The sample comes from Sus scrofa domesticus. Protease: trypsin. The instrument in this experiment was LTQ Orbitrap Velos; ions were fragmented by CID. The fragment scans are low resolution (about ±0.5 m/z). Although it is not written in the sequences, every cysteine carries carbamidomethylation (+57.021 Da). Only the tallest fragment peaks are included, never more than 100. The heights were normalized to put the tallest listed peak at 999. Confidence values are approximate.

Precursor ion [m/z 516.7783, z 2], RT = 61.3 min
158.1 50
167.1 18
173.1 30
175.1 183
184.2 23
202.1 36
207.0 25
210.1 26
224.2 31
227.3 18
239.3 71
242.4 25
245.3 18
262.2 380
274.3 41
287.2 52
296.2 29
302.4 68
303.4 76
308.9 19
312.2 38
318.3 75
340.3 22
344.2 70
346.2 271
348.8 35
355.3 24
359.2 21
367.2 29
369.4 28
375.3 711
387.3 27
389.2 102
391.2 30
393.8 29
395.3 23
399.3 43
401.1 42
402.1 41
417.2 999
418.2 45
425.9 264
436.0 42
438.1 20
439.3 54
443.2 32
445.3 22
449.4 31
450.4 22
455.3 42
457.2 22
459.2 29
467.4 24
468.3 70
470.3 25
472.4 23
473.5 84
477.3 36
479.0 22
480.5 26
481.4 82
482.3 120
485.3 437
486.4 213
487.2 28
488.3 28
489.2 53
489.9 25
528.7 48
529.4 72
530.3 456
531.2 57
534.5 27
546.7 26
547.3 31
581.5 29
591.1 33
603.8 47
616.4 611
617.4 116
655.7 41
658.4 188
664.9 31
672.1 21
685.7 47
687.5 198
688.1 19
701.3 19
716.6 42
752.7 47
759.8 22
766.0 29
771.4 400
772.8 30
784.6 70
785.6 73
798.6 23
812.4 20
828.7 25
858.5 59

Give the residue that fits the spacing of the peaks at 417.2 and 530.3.
The interval measures 113.1 and matches leucine or isoleucine (L/I), residue mass 113.1.

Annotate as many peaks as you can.
y1 = 175.1 | y2 = 262.2 | y3 = 375.3 | y5 = 616.4 | y6 = 687.5 | y7²⁺ = 425.9 | b3 = 346.2 | b4 = 417.2 | b5 = 530.3 | b6 = 658.4 | b7 = 771.4 | b8 = 858.5 | y1-NH3 = 158.1 | a4 = 389.2 | b4 M+1 = 418.2 | b5 M+1 = 531.2 | y5 M+1 = 617.4

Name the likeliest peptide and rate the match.
[Gln->pyro-Glu]-QAYALQLSR
Confidence: high, 99%

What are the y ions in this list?
y1, y2, y3, y5, y6 and y7.